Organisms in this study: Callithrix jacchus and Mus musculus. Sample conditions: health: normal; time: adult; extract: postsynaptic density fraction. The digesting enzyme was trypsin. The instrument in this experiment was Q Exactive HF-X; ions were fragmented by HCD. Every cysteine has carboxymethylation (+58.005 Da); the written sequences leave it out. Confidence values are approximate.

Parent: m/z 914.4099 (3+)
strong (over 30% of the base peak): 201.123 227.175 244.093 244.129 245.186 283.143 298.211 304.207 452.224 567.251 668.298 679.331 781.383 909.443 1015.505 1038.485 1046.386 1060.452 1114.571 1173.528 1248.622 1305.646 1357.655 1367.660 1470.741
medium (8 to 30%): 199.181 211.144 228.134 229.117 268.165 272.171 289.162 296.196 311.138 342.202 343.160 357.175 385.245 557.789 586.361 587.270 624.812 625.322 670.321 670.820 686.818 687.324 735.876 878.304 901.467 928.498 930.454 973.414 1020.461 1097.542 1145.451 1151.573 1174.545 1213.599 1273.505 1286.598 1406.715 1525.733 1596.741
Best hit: YFYDQCPAVAGYGPIEQLTDYNR
Chance of being right: 0.99
Modified residues: only the fixed ones; Elemental formula: C124H173N29O40S; Calculated monoisotopic mass: 2740.2115 Da; Mass error: -1.3 ppm; Intensity explained: 47%; Taxon: Callithrix jacchus; Residues the ladder does not order: Y1-F2, Y3-C6, P7-A8, N22-R23
What each peak is:
211.144	int(PI)
228.134	int(VAG)
244.093	int(DQ)
268.165	int(PAV)
283.143	a2
289.162	y2
311.138	b2
452.224	y3
567.251	y4
624.812	y10++
668.298	y5
781.383	y6
878.304	b6
909.443	y7
1020.461	y8-H2O
1038.485	y8
1046.386	b8
1145.451	b9
1151.573	y9
1248.622	y10
1273.505	b11
1305.646	y11
1525.733	y13
1596.741	y14